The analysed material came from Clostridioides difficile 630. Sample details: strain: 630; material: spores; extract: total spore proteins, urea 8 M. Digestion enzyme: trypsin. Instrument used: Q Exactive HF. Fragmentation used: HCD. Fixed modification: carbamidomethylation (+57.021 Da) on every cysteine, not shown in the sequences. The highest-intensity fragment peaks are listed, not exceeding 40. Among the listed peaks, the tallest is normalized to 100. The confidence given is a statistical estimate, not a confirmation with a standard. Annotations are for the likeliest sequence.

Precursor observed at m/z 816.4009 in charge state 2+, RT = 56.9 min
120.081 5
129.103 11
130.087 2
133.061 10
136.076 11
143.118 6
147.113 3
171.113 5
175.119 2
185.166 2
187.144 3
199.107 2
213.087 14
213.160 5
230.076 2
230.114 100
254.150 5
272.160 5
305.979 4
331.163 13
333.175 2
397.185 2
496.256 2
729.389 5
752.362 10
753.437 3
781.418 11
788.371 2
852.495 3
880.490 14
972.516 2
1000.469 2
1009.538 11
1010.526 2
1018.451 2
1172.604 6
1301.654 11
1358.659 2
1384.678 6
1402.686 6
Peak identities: {"133.061": "y1", "230.114": "y2", "331.163": "y3", "171.113": "b2", "272.160": "b3", "781.418": "b8", "880.490": "b9", "1009.538": "b10", "1172.604": "b11", "1301.654": "b12", "1402.686": "b13", "213.087": "y2-NH3", "254.150": "b3-H2O", "496.256": "b10-H2O^2", "1384.678": "b13-H2O", "143.118": "a2", "852.495": "a9", "199.107": "int(TP)", "397.185": "int(STAH)", "136.076": "Imm-Y"}
Candidates:
  GITISTAHVEYETPN, 0.99
Molecular formula: C71H110N18O26
Matched intensity: 78%
Cleavages seen: 9 of 14
Protein match: Elongation factor Tu (tuf1, Q18CE4)
Location: 61-75
Species: Clostridioides difficile
Precursor neutral mass: 1630.787 Da
Cleavage: one end was not made by the enzyme
Order taken from the database: G1-I2, I4-H8